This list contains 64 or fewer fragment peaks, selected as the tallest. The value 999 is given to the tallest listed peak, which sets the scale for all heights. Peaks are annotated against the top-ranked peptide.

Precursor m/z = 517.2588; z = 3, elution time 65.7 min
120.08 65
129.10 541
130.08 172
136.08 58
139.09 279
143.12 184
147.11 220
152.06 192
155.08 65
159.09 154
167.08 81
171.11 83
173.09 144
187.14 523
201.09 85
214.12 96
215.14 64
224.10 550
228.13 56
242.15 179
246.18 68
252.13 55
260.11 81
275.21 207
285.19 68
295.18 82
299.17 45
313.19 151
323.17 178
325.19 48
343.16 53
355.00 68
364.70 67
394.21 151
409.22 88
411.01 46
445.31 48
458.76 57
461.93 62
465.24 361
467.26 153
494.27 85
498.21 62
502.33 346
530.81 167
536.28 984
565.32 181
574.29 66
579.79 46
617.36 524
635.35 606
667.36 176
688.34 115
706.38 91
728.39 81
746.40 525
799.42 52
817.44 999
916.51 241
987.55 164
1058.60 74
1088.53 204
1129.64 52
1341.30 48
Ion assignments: 147.11 y(1) | 275.21 y(2) | 445.31 y(4) | 502.33 y(5) | 617.36 y(6) | 746.40 y(7) | 817.44 y(8) | 409.22 y(8)++ | 916.51 y(9) | 458.76 y(9)++ | 987.55 y(10) | 494.27 y(10)++ | 1058.60 y(11) | 1129.64 y(12) | 565.32 y(12)++ | 129.10 y(1)-H2O | 130.08 y(1)-NH3 | 728.39 y(7)-H2O | 364.70 y(7)-H2O++ | 799.42 y(8)-H2O | 167.08 b(2)-H3PO4 | 224.10 b(3)-H3PO4 | 323.17 b(4)-H3PO4 | 394.21 b(5)-H3PO4 | 465.24 b(6)-H3PO4 | 536.28 b(7)-H3PO4 | 635.35 b(8)-H3PO4 | 706.38 b(9)-H3PO4 | 143.12 internal VA-CO | 155.08 internal PG | 171.11 internal VA | 173.09 internal AE-CO | 201.09 internal AE | 214.12 internal AAA | 228.13 internal GVA | 242.15 internal VAA | 299.17 internal GVAA | 313.19 internal VAAA | 343.16 internal DGGL | 467.26 internal PGVAAA
Top candidate: S[+79.9663]PGVAAAVAEDGGLKK - very strong
Molecular formula: C63H109N18O25P
Error: -0.2 ppm
Explained intensity: 76%
Bond coverage: 11 of 15
From protein: DCN1-like protein 5 (DCUN1D5, Q9BTE7)
Protein's organism: Homo sapiens
Stretches of unproven order: S1-V4, G13-L14

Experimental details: The sample material stems from Homo sapiens. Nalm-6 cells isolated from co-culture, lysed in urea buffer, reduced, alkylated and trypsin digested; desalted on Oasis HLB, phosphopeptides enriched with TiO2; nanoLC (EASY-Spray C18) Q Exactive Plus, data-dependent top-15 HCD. Recorded for this sample: strain: Nalm-6; material: leukaemia cells isolated from co-culture; health: acute lymphoblastic leukaemia; medium: RPMI 1640 with 10% FBS; extract: phosphopeptides (TiO2 enrichment). Proteins were proteolysed with trypsin.